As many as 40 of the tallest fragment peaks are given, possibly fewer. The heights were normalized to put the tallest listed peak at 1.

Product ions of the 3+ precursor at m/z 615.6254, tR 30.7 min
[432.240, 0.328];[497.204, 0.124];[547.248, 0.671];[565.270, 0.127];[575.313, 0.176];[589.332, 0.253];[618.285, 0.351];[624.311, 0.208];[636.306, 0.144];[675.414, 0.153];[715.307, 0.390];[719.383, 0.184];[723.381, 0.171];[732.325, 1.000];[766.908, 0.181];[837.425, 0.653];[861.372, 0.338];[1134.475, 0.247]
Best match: SKGFGFVNFENADDAAR (fairly high)
PTMs: none
Elemental formula: C81H117N23O27
Precursor error: +2.9 ppm
Share of listed intensity explained: 66%
Bonds covered: 7 of 16
Taxon: Arabidopsis thaliana
Residues whose order the peaks leave open: S1-F6, D13-R17
What each peak is:
547.248 y5
618.285 y6
624.311 b6
715.307 y7-NH3
723.381 b7
732.325 y7
837.425 b8
861.372 y8

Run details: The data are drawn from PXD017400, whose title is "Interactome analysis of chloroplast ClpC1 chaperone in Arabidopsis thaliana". Taxon: Arabidopsis thaliana. Conditions of this sample: material: rosette leaf, StrepTactin affinity eluate. The protein sample was treated with trypsin for digestion. Acquired on Q Exactive.